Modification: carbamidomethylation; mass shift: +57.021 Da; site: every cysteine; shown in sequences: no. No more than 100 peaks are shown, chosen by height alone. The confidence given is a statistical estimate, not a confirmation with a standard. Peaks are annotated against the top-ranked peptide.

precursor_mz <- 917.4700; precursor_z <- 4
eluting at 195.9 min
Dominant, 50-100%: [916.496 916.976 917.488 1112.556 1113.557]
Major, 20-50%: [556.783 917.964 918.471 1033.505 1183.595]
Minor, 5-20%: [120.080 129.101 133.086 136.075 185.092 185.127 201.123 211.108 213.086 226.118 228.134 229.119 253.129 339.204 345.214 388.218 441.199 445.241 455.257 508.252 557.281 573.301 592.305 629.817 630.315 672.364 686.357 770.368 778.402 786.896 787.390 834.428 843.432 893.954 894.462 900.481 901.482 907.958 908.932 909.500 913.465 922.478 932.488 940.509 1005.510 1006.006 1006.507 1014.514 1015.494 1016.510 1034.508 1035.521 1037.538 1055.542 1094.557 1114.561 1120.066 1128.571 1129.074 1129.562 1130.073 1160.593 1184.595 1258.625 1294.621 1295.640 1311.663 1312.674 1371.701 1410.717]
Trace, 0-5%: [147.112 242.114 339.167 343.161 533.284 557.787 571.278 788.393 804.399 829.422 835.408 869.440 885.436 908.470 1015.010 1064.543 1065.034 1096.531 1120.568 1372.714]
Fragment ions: 129.101 -> y1-18 | 147.112 -> y1 | 185.092 -> internal PS | 201.123 -> internal SI | 211.108 -> internal VE-18 | 213.086 -> internal PD | 226.118 -> b2 | 228.134 -> internal VQ | 229.119 -> internal VE | 242.114 -> internal GPS | 339.204 -> internal PQI | 343.161 -> internal DVQ | 388.218 -> y4 | 441.199 -> internal PDID | 445.241 -> y5 | 508.252 -> y10^2+ | 533.284 -> b5 | 556.783 -> y11^2+ | 557.281 -> y11^2+ isotope | 557.787 -> y11^2+ 2nd isotope | 573.301 -> y6 | 592.305 -> y12^2+ | 629.817 -> b13^2+ | 630.315 -> b13^2+ isotope | 672.364 -> y7 | 686.357 -> b14^2+ | 770.368 -> y8-17 | 786.896 -> b17^2+ | 787.390 -> y8 | 788.393 -> y8 isotope | 804.399 -> b8 | 834.428 -> b18-18^2+ | 843.432 -> b18^2+ | 885.436 -> b19-17^2+ | 893.954 -> b19^2+ | 894.462 -> b19^2+ isotope | 900.481 -> y9 | 901.482 -> y9 isotope | 913.465 -> b20-18^2+ | 922.478 -> b20^2+ | 1005.510 -> b22-18^2+ | 1006.006 -> b22-18^2+ isotope | 1006.507 -> b22-18^2+ 2nd isotope | 1014.514 -> b22^2+ | 1015.010 -> b22^2+ isotope | 1015.494 -> y10 | 1033.505 -> b11 | 1034.508 -> b11 isotope | 1055.542 -> b23-17^2+ | 1094.557 -> y11-18 | 1112.556 -> y11 | 1113.557 -> y11 isotope | 1114.561 -> y11 2nd isotope | 1120.066 -> b24-17^2+ | 1120.568 -> b24-17^2+ isotope | 1128.571 -> b24^2+ | 1129.074 -> b24^2+ isotope | 1183.595 -> y12 | 1184.595 -> y12 isotope | 1258.625 -> b13 | 1294.621 -> y13-17 | 1311.663 -> y13 | 1312.674 -> y13 isotope | 1371.701 -> b14 | 1372.714 -> b14 isotope | 1410.717 -> y14
Candidate: PQGHIGVDASAPQIGGSITGPSVEVQAPDIDVQGPGSK isolated at M+1
How sure: 90%
Bonds covered: 23 of 37 | Species: Homo sapiens | Neutral mass: 3665.851 Da (M+1 peak) | Residues whose order the peaks leave open: P1-Q2, G3-I5, G6-D8, A9-A11, P12-Q13, G15-S17, P21-S22, V23-E24, P35-S37

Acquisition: Sample origin: Homo sapiens. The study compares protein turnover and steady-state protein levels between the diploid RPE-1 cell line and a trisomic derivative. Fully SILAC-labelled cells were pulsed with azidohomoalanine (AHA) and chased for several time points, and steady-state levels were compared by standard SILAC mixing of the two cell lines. SILAC (light, medium, heavy) labelled cells pulsed with AHA and chased; newly synthesised proteins enriched, some samples eluted at 125 mM and 500 mM steps; LC-MS/MS on Q Exactive. Sample details: material: cells. The digestion used trypsin. MS2 fragmentation method: HCD.